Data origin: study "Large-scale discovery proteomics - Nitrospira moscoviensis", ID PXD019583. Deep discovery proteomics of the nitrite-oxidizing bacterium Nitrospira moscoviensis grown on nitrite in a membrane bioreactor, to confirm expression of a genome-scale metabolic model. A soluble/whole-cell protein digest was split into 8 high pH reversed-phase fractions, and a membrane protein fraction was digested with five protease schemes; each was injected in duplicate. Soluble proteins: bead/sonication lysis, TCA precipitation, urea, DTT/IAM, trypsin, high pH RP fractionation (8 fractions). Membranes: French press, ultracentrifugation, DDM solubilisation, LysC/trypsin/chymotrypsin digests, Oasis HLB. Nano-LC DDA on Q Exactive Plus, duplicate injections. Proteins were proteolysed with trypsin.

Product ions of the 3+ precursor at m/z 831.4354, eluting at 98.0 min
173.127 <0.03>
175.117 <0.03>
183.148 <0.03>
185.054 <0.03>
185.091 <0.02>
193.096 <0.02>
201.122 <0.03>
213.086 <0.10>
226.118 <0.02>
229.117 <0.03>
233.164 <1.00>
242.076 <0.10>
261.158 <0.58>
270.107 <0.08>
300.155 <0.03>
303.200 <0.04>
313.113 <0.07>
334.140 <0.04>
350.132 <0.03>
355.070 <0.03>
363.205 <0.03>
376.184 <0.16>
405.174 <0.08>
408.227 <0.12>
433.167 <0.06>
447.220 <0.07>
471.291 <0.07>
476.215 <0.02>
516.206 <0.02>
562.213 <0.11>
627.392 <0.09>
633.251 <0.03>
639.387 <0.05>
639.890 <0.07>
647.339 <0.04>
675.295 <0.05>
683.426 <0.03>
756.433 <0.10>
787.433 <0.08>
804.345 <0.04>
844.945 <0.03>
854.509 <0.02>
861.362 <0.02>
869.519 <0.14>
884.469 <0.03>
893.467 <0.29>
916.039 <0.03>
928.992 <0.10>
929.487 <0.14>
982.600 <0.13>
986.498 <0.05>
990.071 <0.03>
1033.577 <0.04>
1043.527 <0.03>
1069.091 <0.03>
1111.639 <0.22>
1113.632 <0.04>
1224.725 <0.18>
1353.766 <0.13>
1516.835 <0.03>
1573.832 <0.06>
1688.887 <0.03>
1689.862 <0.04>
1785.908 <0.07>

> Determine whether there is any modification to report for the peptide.
No modification to report.

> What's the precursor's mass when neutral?
Using (m/z − 1.00728) × 3, the mass is 2491.284 Da.

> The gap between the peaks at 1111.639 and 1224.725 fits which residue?
Gap of 113.086 observed, consistent with residue mass 113.084 for leucine or isoleucine (L/I).

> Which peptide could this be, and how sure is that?
* FIFIDAPDGYEIELIERPAGVK (near certain, 99%)

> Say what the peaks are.
PD-CO internal	185.09
ID-CO internal	201.12
PD internal	213.09
PAG internal	226.12
ID internal	229.12
a2	233.16
b2	261.16
PDG internal	270.11
IDA internal	300.16
y3	303.20
GYE internal	350.13
FID internal	376.18
b3	408.23
PDGY internal	433.17
FIDA internal	447.22
y5	471.29
PDGYE internal	562.21
y6	627.39
PDGYEI internal	675.30
y7	756.43
y14^2	787.43
y15^2	844.95
y8	869.52
y16-H2O^2	884.47
y16^2	893.47
y17^2	928.99
y17^2 isotope	929.49
y9	982.60
y18^2	986.50
y10	1111.64
y11	1224.73
y12	1353.77
y13	1516.84
y14	1573.83
y15	1688.89
y16	1785.91